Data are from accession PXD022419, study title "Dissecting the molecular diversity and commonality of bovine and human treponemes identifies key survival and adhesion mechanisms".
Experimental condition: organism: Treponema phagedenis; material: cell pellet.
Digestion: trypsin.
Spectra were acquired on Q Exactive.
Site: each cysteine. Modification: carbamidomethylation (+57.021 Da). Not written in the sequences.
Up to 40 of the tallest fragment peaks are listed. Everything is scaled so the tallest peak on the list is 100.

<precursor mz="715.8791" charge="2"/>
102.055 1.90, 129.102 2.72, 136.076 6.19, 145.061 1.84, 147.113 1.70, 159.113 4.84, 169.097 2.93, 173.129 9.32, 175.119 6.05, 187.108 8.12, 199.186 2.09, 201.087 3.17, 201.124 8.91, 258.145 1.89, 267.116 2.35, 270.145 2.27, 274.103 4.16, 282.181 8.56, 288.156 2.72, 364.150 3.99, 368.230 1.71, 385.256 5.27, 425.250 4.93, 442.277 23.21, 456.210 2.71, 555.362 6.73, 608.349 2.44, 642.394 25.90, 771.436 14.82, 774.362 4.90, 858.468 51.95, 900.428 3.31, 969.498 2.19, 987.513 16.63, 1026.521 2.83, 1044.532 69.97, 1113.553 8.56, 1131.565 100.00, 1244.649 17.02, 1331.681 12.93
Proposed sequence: VSLSGESESIGPIR
Estimated confidence: 99%
PTMs: none
Share of listed intensity explained: 92%
Bonds covered: 12 of 13
From protein: YbbR-like domain-containing protein (FUT82_13525, A0A0B7GU25)
Position in protein: 66-79
Precursor neutral mass: 1429.744 Da
Residues the ladder does not order: P12-I13
Peaks accounted for:
| m/z | ion |
|---|---|
| 1131.57 | y(11) |
| 1044.53 | y(10) |
| 858.47 | y(8) |
| 642.39 | y(6) |
| 442.28 | y(4) |
| 1244.65 | y(12) |
| 987.51 | y(9) |
| 771.44 | y(7) |
| 1331.68 | y(13) |
| 173.13 | SL-CO internal |
| 201.12 | SL internal |
| 282.18 | b(3)-H2O |
| 1113.55 | y(11)-H2O |
| 187.11 | b(2) |
| 555.36 | y(5) |
| 175.12 | y(1) |
| 385.26 | y(3) |
| 425.25 | y(4)-NH3 |
| 159.11 | a(2) |
| 274.10 | SGE internal |
| 169.10 | b(2)-H2O |
| 1026.52 | y(10)-H2O |
| 288.16 | SLS internal |
| 270.15 | SLS-H2O internal |
| 969.50 | y(9)-H2O |
| 102.06 | imm E |
| 258.15 | LSG internal |
| 145.06 | SG internal |
| 368.23 | y(3)-NH3 |